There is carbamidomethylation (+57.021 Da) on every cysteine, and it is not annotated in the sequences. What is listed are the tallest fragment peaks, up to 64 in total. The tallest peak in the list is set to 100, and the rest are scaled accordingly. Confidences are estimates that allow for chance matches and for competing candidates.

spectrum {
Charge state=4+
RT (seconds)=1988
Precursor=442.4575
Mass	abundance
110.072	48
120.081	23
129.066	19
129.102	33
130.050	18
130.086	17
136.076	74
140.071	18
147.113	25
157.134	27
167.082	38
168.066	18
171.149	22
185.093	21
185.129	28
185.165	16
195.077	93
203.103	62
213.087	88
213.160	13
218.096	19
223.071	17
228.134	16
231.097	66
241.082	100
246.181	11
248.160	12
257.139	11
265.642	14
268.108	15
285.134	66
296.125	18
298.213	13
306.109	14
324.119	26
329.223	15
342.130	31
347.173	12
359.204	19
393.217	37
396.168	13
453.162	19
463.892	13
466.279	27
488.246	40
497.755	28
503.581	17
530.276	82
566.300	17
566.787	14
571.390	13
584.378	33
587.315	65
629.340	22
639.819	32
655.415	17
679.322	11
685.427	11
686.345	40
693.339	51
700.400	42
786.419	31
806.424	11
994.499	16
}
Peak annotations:
147.113: y1
246.181: y2
393.217: y3
530.276: y4
265.642: y4^2
693.339: y5
347.173: y5^2
806.424: y6
994.499: y8
497.755: y8^2
639.819: y10^2
503.581: y12^3
129.102: y1-H2O
130.086: y1-NH3
466.279: y4-CH4SO
629.340: y5-CH4SO
241.082: b2-H2O
342.130: b3-H2O
231.097: a2
110.072: imm. H
120.081: imm. F
136.076: imm. Y
ID: EETEFHSTLYHM(ox)VK
Probability correct: 0.99
Mods: oxidation on M12
Elemental formula: C78H115N19O26S
Calculated mass: 1765.7981 Da
Precursor error: +1.6 ppm
Explained intensity: 41%
Neutral mass: 1765.801 Da
Stretches of unproven order: T3-E4, F5-H6, S7-T8

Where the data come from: This sample is of Homo sapiens origin. Peptides were generated by digestion with trypsin. Fragmentation was carried out by HCD.